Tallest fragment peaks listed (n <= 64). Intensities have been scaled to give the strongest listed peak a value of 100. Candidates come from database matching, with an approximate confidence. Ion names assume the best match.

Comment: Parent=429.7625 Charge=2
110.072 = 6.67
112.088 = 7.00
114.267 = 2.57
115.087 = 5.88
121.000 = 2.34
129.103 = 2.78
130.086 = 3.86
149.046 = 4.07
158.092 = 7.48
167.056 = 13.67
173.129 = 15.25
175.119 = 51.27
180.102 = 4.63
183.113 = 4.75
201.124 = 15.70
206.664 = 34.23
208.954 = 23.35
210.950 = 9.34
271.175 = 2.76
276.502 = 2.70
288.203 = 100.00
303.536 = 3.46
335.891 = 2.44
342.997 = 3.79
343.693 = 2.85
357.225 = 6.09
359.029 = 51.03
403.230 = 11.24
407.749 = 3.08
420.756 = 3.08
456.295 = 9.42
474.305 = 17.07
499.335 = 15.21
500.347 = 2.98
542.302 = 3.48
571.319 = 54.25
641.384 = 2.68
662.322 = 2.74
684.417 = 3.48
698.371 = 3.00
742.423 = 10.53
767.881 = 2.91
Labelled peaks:
112.09: imm(R-NH3)
158.09: y1-NH3
173.13: a2
175.12: y1
183.11: b2-H2O
201.12: b2
271.18: y2-NH3
288.20: y2
357.23: int(TVR)
403.23: y3
420.76: parent-H2O++
456.30: b4
542.30: y4-NH3
571.32: b5
641.38: y5-NH3
742.42: y6-NH3
Sequence: VTVRDLR
Reliability: 95%
Elemental formula: C36H67N13O11
Mass error: +2.5 ppm
Matched intensity: 57%
Bond coverage: 4 of 6
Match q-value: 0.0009
Source protein: DNA-directed RNA polymerase subunit beta (PF1564, Q8U0M3)

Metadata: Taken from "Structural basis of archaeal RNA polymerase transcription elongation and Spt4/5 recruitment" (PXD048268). Derived from Pyrococcus furiosus. Experimental condition: material: His-tag affinity eluate from cell lysate; genotype: His-tagged rpoD (RNA polymerase subunit D); treatment: pulldown bait: His-tagged RNA polymerase; time: 12 hours growth; medium: half-strength SME with yeast extract, peptone, pyruvate; setting: 95 °C, anaerobic. Peptides were produced with trypsin as the protease. Source instrument: Q Exactive HF.